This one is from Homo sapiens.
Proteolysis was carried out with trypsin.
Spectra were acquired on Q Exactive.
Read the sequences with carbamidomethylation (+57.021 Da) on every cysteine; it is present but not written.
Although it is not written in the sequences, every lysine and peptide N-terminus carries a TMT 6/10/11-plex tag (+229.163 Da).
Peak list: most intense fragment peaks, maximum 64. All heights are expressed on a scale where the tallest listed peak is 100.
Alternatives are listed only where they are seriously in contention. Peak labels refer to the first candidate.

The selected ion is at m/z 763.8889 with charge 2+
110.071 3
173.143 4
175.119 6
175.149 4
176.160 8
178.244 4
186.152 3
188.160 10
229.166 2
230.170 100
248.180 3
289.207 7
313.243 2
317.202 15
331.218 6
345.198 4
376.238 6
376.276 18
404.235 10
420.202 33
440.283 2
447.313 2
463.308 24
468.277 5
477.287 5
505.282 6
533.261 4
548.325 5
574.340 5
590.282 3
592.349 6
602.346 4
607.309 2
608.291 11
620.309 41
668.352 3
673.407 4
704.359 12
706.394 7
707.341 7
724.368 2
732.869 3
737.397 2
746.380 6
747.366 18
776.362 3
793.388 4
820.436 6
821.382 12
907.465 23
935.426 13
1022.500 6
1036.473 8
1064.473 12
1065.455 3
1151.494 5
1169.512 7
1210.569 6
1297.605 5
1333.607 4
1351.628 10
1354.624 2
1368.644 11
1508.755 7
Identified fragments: 376.276: y1 +K, 463.308: y2 +S, 592.349: y3 +E, 706.394: y4 +N, 820.436: y5 +N, 907.465: y6 +S, 1022.500: y7 +D, 1210.569: y9 +ST, 317.202: b1 +S, 404.235: b2 +S, 505.282: b3 +T, 620.309: b4 +D, 707.341: b5 +S, 821.382: b6 +N, 935.426: b7 +N, 1064.473: b8 +E, 1151.494: b9 +S, 574.340: y3-H2O, 289.207: a1, 376.238: a2, 477.287: a3, 793.388: a6, 1036.473: a8, 230.170: whole tag
Suggested sequence: SSTDSNNESK - 99%
Mods: only the fixed ones
Molecular formula: C55[13C]8H105N15[15N]2O26
Explained intensity: 60%
Cleavages seen: 9 of 9
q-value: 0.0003
From protein: Carboxypeptidase D (CPD, O75976)
Location: 873-882
Species: Homo sapiens
Observed mass: 1525.763 Da
Stretches of unproven order: none